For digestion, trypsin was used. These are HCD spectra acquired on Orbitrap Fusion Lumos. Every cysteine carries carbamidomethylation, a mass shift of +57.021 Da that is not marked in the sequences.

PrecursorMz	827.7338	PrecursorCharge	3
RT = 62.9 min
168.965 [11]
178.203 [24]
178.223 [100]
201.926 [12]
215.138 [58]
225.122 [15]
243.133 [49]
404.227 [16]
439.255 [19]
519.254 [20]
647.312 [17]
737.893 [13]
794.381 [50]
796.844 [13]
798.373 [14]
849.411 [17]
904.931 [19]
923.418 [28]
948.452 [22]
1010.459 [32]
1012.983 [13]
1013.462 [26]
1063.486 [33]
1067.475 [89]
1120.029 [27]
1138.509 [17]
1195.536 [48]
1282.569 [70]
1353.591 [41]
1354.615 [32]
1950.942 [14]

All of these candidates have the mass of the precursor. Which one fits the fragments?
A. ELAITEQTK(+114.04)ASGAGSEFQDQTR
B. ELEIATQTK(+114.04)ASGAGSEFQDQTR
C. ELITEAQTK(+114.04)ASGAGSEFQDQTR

Candidate C: ELITEAQTK(+114.04)ASGAGSEFQDQTR. Per candidate, the matched b and y ions number 14 for A, 14 for B and 17 for C.

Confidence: 99%
Interpreted peaks: 404.23 y3; 519.25 y4; 647.31 y5; 794.38 y6; 923.42 y7; 1010.46 y8; 1067.48 y9; 1138.51 y10; 1195.54 y11; 1282.57 y12; 1353.59 y13; 798.37 y14^2+; 948.45 y17^2+; 1012.98 y18^2+; 1063.49 y19^2+; 1120.03 y20^2+; 243.13 b2; 225.12 b2-H2O; 439.26 b4-H2O; 215.14 a2